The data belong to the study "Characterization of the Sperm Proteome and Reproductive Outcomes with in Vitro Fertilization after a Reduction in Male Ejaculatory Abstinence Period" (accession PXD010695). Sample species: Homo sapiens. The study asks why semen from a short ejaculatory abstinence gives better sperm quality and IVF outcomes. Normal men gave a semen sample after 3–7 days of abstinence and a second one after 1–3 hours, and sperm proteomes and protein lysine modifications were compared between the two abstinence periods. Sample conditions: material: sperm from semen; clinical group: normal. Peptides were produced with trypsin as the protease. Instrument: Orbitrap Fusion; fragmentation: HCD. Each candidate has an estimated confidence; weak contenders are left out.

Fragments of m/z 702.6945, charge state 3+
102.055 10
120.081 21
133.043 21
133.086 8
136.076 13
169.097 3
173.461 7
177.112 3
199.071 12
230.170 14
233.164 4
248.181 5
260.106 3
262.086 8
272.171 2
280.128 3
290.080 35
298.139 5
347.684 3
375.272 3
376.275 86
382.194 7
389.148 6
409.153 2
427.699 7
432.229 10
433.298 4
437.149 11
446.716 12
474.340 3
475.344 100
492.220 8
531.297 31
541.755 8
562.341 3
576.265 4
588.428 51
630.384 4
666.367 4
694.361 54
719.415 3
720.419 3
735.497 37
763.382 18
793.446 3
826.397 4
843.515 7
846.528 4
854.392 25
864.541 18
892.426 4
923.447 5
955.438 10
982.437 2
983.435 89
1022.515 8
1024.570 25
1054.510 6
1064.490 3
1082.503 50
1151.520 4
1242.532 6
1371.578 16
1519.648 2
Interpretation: (+229.16)-SDVYC(+57.02)EVC(+57.02)EFLVK(+229.16)
Conf.: 0.99
PTMs: a TMT 6/10/11-plex tag on the N-terminus, carbamidomethylation on C5, carbamidomethylation on C8 and a TMT 6/10/11-plex tag on K13; Error: +1.8 ppm; Bond coverage: 11 of 12; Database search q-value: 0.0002; Observed mass: 2105.062 Da; Order taken from the database: S1-D2
Assignments:
102.055 10 (imm(E))
120.081 21 (imm(F))
133.043 21 (imm(C(cam)))
133.086 8 (unassigned)
136.076 13 (imm(Y))
169.097 3 (unassigned)
173.461 7 (unassigned)
177.112 3 (unassigned)
199.071 12 (unassigned)
230.170 14 (intact tag)
233.164 4 (unassigned)
248.181 5 (unassigned)
260.106 3 (internal VC(+57.02))
262.086 8 (internal C(+57.02)E-CO)
272.171 2 (unassigned)
280.128 3 (unassigned)
290.080 35 (internal C(+57.02)E)
298.139 5 (unassigned)
347.684 3 (unassigned)
375.272 3 (unassigned)
376.275 86 (y1)
382.194 7 (unassigned)
389.148 6 (internal C(+57.02)EV)
409.153 2 (unassigned)
427.699 7 (unassigned)
432.229 10 (b2)
433.298 4 (unassigned)
437.149 11 (internal C(+57.02)EF)
446.716 12 (unassigned)
474.340 3 (unassigned)
475.344 100 (y2)
492.220 8 (unassigned)
531.297 31 (b3)
541.755 8 (unassigned)
562.341 3 (unassigned)
576.265 4 (unassigned)
588.428 51 (y3)
630.384 4 (unassigned)
666.367 4 (a4)
694.361 54 (b4)
719.415 3 (unassigned)
720.419 3 (unassigned)
735.497 37 (y4)
763.382 18 (unassigned)
793.446 3 (unassigned)
826.397 4 (a5)
843.515 7 (unassigned)
846.528 4 (y5-H2O)
854.392 25 (b5)
864.541 18 (y5)
892.426 4 (unassigned)
923.447 5 (unassigned)
955.438 10 (a6)
982.437 2 (unassigned)
983.435 89 (b6)
1022.515 8 (unassigned)
1024.570 25 (y6)
1054.510 6 (a7)
1064.490 3 (b7-H2O)
1082.503 50 (b7)
1151.520 4 (unassigned)
1242.532 6 (b8)
1371.578 16 (b9)
1519.648 2 (unassigned)